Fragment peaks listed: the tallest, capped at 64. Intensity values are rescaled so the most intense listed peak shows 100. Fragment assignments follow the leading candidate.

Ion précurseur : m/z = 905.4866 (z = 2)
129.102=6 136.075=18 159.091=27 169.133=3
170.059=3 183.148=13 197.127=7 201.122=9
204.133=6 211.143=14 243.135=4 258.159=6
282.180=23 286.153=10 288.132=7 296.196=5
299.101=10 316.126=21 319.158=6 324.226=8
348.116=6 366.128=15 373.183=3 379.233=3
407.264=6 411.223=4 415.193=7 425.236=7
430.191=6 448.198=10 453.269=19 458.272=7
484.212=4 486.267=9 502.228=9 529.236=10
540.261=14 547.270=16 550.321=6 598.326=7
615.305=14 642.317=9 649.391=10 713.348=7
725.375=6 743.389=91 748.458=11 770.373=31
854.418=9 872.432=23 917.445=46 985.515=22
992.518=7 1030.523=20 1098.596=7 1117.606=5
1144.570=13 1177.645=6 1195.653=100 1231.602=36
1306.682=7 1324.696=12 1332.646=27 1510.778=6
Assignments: y2 +GK = 204.133, y3 +D = 319.158, y4 +E = 448.198, y5 +V = 547.270, y7 +PV = 743.389, y8 +E = 872.432, y9 +L = 985.515, y10 +L = 1098.596, y11 +P = 1195.653, y11^2+ = 598.326, y12 +E = 1324.696, y13 +W = 1510.778, b2 +LS = 201.122, b4 +VW = 486.267, b5 +E = 615.305, y1-H2O = 129.102, y4-H2O = 430.191, y7-H2O = 725.375, y8-H2O = 854.418, y11-H2O = 1177.645, y12-H2O = 1306.682, b3-H2O = 282.180, a4 = 458.272, internal PV-CO = 169.133, internal PL-CO = 183.148, internal PV = 197.127, internal PL = 211.143, internal VW-CO = 258.159, internal VW = 286.153, internal WE-CO = 288.132, internal PVV = 296.196, internal WE = 316.126, internal PLL = 324.226, internal SVW = 373.183, internal VWE = 415.193, internal EPVV = 425.236, internal EPLL = 453.269, internal SVWE = 502.228, internal PVVED = 540.261, internal PLLEP = 550.321, internal PLLEPV = 649.391, imm. W = 159.091
Possible identities:
* LSVWEPLLEPVVEDGK: 0.99
Modified residues: none; Formula: C84H132N18O26; Monoisotopic mass: 1808.9560 Da; Explained intensity: 67%; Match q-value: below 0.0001; Species: Mytilus edulis; Residues the ladder does not order: L1-S2, P10-V11, G15-K16

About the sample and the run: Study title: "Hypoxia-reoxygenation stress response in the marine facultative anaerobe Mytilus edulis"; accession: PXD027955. The sample analysed here came from Mytilus edulis. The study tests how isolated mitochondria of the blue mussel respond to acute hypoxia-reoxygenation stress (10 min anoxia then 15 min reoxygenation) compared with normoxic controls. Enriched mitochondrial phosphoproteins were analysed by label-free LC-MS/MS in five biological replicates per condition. Protease: trypsin. Data were collected on Q Exactive.